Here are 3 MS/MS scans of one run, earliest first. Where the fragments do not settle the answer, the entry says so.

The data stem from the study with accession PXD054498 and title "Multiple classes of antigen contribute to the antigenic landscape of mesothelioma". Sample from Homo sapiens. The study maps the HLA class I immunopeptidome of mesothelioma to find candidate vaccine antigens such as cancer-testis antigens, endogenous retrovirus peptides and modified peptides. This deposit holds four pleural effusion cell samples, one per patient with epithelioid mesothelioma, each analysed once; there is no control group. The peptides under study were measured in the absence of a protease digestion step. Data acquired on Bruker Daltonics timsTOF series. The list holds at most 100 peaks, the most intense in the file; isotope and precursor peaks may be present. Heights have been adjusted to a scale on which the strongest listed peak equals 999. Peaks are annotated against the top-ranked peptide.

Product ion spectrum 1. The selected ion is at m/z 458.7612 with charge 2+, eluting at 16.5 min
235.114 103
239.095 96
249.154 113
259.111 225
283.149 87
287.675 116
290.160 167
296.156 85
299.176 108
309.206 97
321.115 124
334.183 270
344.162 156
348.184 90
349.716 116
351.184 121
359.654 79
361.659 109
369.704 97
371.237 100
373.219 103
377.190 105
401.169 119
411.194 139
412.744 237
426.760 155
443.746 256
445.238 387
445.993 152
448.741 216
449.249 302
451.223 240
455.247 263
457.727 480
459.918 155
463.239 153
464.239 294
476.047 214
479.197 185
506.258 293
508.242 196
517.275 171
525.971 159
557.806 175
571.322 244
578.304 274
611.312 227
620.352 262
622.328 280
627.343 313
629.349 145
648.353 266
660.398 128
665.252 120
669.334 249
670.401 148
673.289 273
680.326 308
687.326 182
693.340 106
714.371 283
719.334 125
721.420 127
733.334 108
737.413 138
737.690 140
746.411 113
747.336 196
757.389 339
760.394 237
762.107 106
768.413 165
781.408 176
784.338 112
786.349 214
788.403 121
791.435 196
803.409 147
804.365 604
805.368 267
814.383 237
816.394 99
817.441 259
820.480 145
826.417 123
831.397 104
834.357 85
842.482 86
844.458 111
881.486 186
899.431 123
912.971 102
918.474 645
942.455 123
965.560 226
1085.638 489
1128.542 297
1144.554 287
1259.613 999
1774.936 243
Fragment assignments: no ion series assigned
Candidate: none found

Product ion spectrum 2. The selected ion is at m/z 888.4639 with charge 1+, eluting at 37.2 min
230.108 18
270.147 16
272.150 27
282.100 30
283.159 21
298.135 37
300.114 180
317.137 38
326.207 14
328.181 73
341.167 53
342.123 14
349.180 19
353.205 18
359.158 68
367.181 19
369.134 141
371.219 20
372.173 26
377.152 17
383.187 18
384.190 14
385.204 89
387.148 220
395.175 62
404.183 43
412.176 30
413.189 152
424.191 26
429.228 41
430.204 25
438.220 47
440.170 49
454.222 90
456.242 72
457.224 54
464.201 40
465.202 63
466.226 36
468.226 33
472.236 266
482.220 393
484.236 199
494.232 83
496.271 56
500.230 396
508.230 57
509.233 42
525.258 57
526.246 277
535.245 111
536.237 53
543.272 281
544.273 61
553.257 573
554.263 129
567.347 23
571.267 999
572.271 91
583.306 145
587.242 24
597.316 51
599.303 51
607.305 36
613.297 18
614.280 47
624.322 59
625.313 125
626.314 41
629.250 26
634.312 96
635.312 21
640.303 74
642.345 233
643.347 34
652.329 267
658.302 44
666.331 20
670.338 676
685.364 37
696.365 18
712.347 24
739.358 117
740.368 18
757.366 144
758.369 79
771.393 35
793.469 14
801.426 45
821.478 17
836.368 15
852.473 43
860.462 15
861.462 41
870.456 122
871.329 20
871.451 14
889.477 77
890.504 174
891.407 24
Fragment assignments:
mz,ion
801.426,y8
300.114,b3 +SPD
387.148,b4 +S
500.230,b5 +L
571.267,b6 +A
670.338,b7 +V
757.366,b8 +S
371.219,y4-H2O
369.134,b4-H2O
482.220,b5-H2O
553.257,b6-H2O
652.329,b7-H2O
739.358,b8-H2O
359.158,a4
472.236,a5
543.272,a6
642.345,a7
870.456,parent-H2O
484.236,PDSLA internal
583.306,PDSLAV internal
544.273,a6 isotope
554.263,b6-H2O isotope
572.271,b6 isotope
643.347,a7 isotope
740.368,b8-H2O isotope
758.369,b8 isotope
871.451,parent-H2O isotope
Candidate: SPDSLAVSL - probable
PTMs: none
Share of listed intensity explained: 63%
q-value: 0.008

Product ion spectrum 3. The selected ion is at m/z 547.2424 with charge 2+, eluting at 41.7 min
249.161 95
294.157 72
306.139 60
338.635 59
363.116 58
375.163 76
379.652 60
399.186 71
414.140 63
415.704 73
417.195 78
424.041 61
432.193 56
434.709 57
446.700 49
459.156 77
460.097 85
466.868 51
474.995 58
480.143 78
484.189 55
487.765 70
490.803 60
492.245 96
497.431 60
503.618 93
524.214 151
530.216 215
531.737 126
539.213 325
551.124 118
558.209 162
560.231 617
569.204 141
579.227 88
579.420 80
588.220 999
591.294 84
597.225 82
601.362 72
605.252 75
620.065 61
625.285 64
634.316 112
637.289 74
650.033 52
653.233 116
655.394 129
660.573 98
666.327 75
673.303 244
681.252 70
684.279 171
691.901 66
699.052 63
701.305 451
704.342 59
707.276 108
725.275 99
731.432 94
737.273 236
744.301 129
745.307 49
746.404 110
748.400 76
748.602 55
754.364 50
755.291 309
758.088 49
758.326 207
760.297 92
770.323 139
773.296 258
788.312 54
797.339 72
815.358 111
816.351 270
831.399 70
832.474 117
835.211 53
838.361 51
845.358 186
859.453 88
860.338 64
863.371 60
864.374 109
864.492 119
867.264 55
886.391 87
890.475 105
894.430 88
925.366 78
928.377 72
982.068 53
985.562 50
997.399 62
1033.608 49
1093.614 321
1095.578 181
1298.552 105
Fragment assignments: no ion series assigned
Candidate: unassigned